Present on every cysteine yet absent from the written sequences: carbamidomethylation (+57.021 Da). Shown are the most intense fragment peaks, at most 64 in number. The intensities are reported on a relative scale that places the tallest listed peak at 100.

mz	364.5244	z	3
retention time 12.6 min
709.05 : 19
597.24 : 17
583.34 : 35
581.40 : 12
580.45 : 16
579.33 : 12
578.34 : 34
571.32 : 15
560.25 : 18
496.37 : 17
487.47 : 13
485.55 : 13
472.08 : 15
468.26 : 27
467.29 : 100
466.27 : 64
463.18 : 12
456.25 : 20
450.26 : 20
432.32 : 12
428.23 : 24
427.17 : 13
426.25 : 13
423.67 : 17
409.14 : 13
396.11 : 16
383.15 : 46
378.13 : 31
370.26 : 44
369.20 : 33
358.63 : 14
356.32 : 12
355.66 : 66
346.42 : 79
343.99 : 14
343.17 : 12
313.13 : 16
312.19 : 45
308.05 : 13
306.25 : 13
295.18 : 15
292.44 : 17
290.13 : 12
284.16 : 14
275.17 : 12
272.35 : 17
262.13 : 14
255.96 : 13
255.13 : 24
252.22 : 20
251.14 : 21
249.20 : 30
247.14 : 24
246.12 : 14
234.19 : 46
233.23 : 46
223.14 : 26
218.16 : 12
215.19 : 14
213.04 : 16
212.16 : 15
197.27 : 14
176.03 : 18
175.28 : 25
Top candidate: EEHISLAHR (secure)
Chemical formula: C46H74N16O15
Monoisotopic mass: 1090.5520 Da
Matched intensity: 30%
Species: Mus musculus
Observed mass: 1090.551 Da
Order taken from the database: E1-H3
Peak labels:
b6-H2O 2+	346.42
b6 2+	355.66
y3	383.15
y6 3+	233.23
y2	312.19
y5	583.34
b3-H2O	378.13
y1	175.28
b4 2+	255.13
y4	496.37
y5 2+	292.44
b3	396.11

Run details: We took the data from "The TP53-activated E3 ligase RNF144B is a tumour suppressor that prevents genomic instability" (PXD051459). The sample comes from Mus musculus. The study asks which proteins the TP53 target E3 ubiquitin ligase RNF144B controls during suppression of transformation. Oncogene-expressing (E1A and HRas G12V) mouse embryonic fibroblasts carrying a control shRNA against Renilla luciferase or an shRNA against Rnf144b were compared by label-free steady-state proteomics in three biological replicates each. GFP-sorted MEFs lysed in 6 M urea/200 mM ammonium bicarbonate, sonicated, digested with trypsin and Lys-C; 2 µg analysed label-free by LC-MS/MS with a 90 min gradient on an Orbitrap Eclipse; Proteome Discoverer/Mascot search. Conditions of this sample: material: oncogene-expressing (E1A, HRas G12V) mouse embryonic fibroblasts; genotype: control shRNA (Renilla); medium: DMEM with 10% FBS. The peptides result from digestion with trypsin. Instrument used: Orbitrap Eclipse. Fragmentation used: HCD. Fragments were measured at unit resolution, so match them within 0.5 m/z.